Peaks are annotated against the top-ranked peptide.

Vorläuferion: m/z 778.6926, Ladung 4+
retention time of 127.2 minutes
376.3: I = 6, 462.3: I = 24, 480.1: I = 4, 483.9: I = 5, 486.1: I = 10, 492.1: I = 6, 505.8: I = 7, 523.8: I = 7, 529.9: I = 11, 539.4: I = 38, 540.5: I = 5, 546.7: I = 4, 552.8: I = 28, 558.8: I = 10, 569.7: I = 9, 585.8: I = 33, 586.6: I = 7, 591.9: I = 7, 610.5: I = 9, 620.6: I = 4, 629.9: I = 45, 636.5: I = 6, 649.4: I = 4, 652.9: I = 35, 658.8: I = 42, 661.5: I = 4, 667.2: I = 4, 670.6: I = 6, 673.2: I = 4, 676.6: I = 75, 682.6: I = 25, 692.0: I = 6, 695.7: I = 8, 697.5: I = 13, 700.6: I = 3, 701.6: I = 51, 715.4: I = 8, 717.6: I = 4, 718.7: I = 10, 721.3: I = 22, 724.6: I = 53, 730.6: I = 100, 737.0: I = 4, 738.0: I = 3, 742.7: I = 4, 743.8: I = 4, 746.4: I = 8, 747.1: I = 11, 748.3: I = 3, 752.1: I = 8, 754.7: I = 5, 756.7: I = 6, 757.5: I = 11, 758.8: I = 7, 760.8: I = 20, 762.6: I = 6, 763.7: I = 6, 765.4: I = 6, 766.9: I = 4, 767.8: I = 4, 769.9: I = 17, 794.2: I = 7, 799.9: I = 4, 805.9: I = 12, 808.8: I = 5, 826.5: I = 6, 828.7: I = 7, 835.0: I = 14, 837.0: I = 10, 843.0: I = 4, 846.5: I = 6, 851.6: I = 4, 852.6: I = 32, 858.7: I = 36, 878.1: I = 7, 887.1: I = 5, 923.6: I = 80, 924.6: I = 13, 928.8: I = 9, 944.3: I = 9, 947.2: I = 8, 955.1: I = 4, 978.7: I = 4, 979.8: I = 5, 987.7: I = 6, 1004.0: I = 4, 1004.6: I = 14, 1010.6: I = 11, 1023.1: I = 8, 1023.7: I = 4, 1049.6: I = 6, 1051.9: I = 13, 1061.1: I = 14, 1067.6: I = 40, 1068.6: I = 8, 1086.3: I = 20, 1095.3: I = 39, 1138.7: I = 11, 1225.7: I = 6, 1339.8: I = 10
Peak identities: 730.6 (b20+++), 923.6 (y9), 701.6 (b19+++), 629.9 (b16+++), 658.8 (b17+++), 1067.6 (y11), 1095.3 (b20++), 539.4 (y5), 858.7 (b24+++), 682.6 (b18+++), 462.3 (y9++), 1086.3 (b20-H2O++), 835.0 (b23+++), 697.5 (y7), 924.6 (y9 M+1), 1051.9 (b19++), 805.9 (b22+++), 1010.6 (y10), 1138.7 (y12), 1339.8 (y14), 944.3 (b16++), 610.5 (y6), 928.8 (b26+++), 1023.1 (b18++), 1068.6 (y11 M+1), 987.7 (b17++), 1225.7 (y13), 826.5 (y8), 1049.6 (y11-H2O), 670.6 (y14++), 540.5 (y5 M+1), 887.1 (b15++)
Best match: (tmt)-GR(me)GILILPAHTTLSVNSAGSPESAPLGPR, 0.80; else none of these, 0.20
Neutral mass: 3110.741 Da

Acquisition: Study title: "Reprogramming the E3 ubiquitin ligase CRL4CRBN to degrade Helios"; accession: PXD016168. The analysed material came from Homo sapiens. Protease: trypsin. The fragmentation method was CID, and the measurements were made on Orbitrap Fusion Lumos. Fragment tolerance: 0.5 m/z.